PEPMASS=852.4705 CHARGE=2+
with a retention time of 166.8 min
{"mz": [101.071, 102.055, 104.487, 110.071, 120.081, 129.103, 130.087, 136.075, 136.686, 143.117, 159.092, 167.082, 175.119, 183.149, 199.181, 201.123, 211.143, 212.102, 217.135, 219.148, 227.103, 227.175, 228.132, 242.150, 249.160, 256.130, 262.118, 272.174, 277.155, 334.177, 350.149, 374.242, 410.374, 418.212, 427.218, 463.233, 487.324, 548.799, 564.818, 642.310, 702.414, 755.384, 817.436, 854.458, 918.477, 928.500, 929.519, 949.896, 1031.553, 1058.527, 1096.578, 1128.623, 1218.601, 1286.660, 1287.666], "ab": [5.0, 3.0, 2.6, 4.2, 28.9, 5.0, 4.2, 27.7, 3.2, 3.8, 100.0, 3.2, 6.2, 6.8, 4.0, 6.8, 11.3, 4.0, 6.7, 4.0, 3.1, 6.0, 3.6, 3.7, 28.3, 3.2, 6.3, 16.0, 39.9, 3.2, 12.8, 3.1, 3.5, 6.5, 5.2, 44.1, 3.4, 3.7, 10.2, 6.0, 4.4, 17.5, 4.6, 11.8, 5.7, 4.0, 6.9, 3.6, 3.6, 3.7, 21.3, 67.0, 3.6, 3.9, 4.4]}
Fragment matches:
Imm-W	159.092
y10	1128.623
b3	463.233
b2	277.155
a2	249.160
Imm-Y	136.075
int. YW	350.149
int. LP	211.143
y10++	564.818
int. LP-CO	183.149
int. PLTDSQ	642.310
y8	918.477
int. PLTD	427.218
Imm-Q	101.071
y1-H2O	129.103
y7	817.436
y6	702.414
y1-NH3	130.087
int. QI	242.150
y9	1031.553
int. VQ	228.132
y4	487.324
y3	374.242
Suggested sequence: IYWLPLTDSQIVQK (high, 99%)
Mods: none
Molecular formula: C81H126N18O22
Bond coverage: 9 of 13
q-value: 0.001
Protein match: Apoptotic chromatin condensation inducer in the nucleus (ACIN1, Q9UKV3)
Location: 1224-1237
Protein's organism: Homo sapiens
Precursor neutral mass: 1702.926 Da
Termini: one end was not made by the enzyme

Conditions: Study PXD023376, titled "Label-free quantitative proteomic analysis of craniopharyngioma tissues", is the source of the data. Organism(s): Homo sapiens. Frozen tumor tissue digested with trypsin; label-free nanoLC-MS/MS on Ultimate 3000 RSLC with EASY-Spray C18 50 cm column coupled to Q Exactive Plus, data-dependent top-15 HCD acquisition. Sample details: material: tumor tissue; clinical group: papillary craniopharyngioma. Proteolysis: trypsin. Instrument and fragmentation method: Q Exactive Plus, HCD.